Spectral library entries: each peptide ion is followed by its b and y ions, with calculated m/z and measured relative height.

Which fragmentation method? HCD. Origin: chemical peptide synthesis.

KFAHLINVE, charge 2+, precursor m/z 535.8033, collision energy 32
> 148.0604; 58 (y1)
> 247.1288; 48 (y2)
> 276.1707; 3 (b2)
> 299.1790; 10 (b5^2+)
> 347.2078; 11 (b3)
> 355.7210; 16 (b6^2+)
> 361.1718; 8 (y3)
> 412.7425; 100 (b7^2+)
> 462.2767; 26 (b8^2+)
> 484.2667; 39 (b4)
> 597.3508; 54 (b5)
> 710.4348; 46 (b6)
> 724.3988; 6 (y6)
> 795.4359; 9 (y7)
> 824.4777; 89 (b7)
> 923.5461; 19 (b8)
> 942.5043; 5 (y8)

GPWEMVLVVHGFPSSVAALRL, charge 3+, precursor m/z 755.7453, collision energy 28
> 132.1019; 12 (y1)
> 155.0815; 62 (b2)
> 341.1608; 44 (b3)
> 457.2769; 20 (y9^2+)
> 470.2034; 25 (b4)
> 543.3613; 15 (y5)
> 601.2439; 8 (b5)
> 627.8513; 58 (y12^2+)
> 677.3855; 32 (y13^2+)
> 700.3123; 11 (b6)
> 725.3710; 24 (b13^2+)
> 726.9197; 37 (y14^2+)
> 729.4617; 7 (y7)
> 783.4617; 52 (y15^2+)
> 812.4030; 7 (b15^2+)
> 832.9960; 50 (y16^2+)
> 898.5162; 83 (y17^2+)
> 912.4648; 8 (b8)
> 913.5466; 100 (y9)
> 963.0375; 82 (y18^2+)
> 1056.0771; 61 (y19^2+)
> 1060.6150; 18 (y10)
> 1067.5669; 10 (b20^2+)
> 1104.6035; 9 (y20^2+)
> 1117.6365; 58 (y11)
> 1254.6953; 42 (y12)
> 1352.6820; 7 (b12)
> 1353.7638; 14 (y13)

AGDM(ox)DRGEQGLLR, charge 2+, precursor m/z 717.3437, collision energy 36
> 129.0659; 5 (b2)
> 175.1190; 92 (y1)
> 244.0928; 9 (b3)
> 288.2030; 9 (y2)
> 458.3085; 24 (y4)
> 464.7698; 100 (y8^2+)
> 517.2038; 5 (b10^2+)
> 522.2833; 30 (y9^2+)
> 586.3671; 32 (y5)
> 595.8010; 22 (y10^2+)
> 715.4097; 7 (y6)
> 772.4312; 67 (y7)
> 1033.4004; 7 (b10)

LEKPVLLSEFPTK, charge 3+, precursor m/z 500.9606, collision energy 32
> 147.1128; 11 (y1)
> 173.1103; 1 (y3^2+)
> 243.1339; 17 (b2)
> 246.6445; 1 (y4^2+)
> 248.1605; 10 (y2)
> 284.1787; 2 (b5^2+)
> 340.7207; 6 (b6^2+)
> 345.2133; 98 (y3)
> 354.6818; 2 (y6^2+)
> 371.2289; 6 (b3)
> 397.2627; 1 (b7^2+)
> 411.2238; 2 (y7^2+)
> 440.7787; 1 (b8^2+)
> 468.2816; 1 (b4)
> 492.2816; 51 (y4)
> 505.3000; 1 (b9^2+)
> 565.8264; 5 (y10^2+)
> 567.3501; 26 (b5)
> 621.3243; 17 (y5)
> 629.8739; 6 (y11^2+)
> 680.4341; 55 (b6)
> 694.3952; 1 (y12^2+)
> 708.3563; 100 (y6)
> 793.5182; 4 (b7)
> 821.4404; 35 (y7)
> 880.5502; 1 (b8)
> 934.5244; 5 (y8)
> 1009.5928; 1 (b9)
> 1033.5928; 1 (y9)
> 1130.6456; 6 (y10)
> 1156.6613; 1 (b10)

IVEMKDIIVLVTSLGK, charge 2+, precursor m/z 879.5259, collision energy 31
> 147.1128; 6 (y1)
> 204.1343; 54 (y2)
> 213.1598; 73 (b2)
> 317.2183; 21 (y3)
> 342.2024; 100 (b3)
> 404.2504; 34 (y4)
> 505.2980; 60 (y5)
> 521.3043; 24 (b9^2+)
> 577.8463; 16 (b10^2+)
> 601.3378; 14 (b5)
> 604.3665; 30 (y6)
> 627.3805; 8 (b11^2+)
> 643.4081; 20 (y12^2+)
> 708.9283; 6 (y13^2+)
> 716.3647; 58 (b6)
> 717.4505; 44 (y7)
> 773.4496; 20 (y14^2+)
> 816.5189; 56 (y8)
> 822.9839; 19 (y15^2+)
> 829.4488; 30 (b7)
> 929.6030; 61 (y9)
> 942.5328; 29 (b8)
> 1041.6013; 43 (b9)
> 1042.6870; 34 (y10)
> 1154.6853; 22 (b10)
> 1157.7140; 88 (y11)
> 1253.7538; 6 (b11)
> 1285.8090; 37 (y12)
> 1416.8495; 8 (y13)

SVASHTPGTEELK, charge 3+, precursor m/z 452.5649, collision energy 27
> 147.1128; 5 (y1)
> 187.1077; 24 (b2)
> 258.1448; 1 (b3)
> 260.1969; 7 (y2)
> 292.1454; 1 (b6^2+)
> 369.1825; 3 (b8^2+)
> 387.2056; 6 (y7^2+)
> 389.2395; 1 (y3)
> 437.7295; 1 (y8^2+)
> 482.2358; 1 (b5)
> 506.2589; 15 (y9^2+)
> 518.2820; 1 (y4)
> 549.7749; 6 (y10^2+)
> 583.2834; 2 (b6)
> 585.2935; 100 (y11^2+)
> 619.3297; 1 (y5)
> 634.8277; 4 (y12^2+)
> 676.3512; 2 (y6)
> 773.4039; 21 (y7)
> 874.4517; 6 (y8)

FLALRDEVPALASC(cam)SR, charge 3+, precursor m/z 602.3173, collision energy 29
> 175.1190; 6 (y1)
> 261.1598; 13 (b2)
> 262.1510; 2 (y2)
> 332.1969; 3 (b3)
> 347.1711; 3 (y6^2+)
> 422.1816; 8 (y3)
> 423.2294; 5 (b7^2+)
> 431.2160; 88 (y8^2+)
> 472.7636; 3 (b8^2+)
> 509.2137; 52 (y4)
> 521.2900; 10 (b9^2+)
> 556.8086; 8 (b10^2+)
> 580.2508; 88 (y5)
> 680.8355; 2 (y12^2+)
> 693.3348; 67 (y6)
> 716.4090; 3 (b6)
> 737.3776; 7 (y13^2+)
> 764.3719; 41 (y7)
> 772.8961; 57 (y14^2+)
> 829.4382; 10 (y15^2+)
> 845.4516; 65 (b7)
> 861.4247; 62 (y8)
> 944.5200; 100 (b8)
> 1089.5358; 1 (y10)
> 1112.6099; 30 (b10)
> 1225.6940; 3 (b11)

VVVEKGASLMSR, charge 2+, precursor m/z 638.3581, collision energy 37
> 175.1190; 71 (y1)
> 199.1441; 100 (b2)
> 262.1510; 11 (y2)
> 298.2125; 16 (b3)
> 385.7240; 7 (b8^2+)
> 425.2342; 18 (y8^2+)
> 593.3076; 16 (y5)
> 664.3447; 11 (y6)
> 721.3661; 93 (y7)
> 849.4611; 32 (y8)
> 978.5037; 22 (y9)
> 1077.5721; 11 (y10)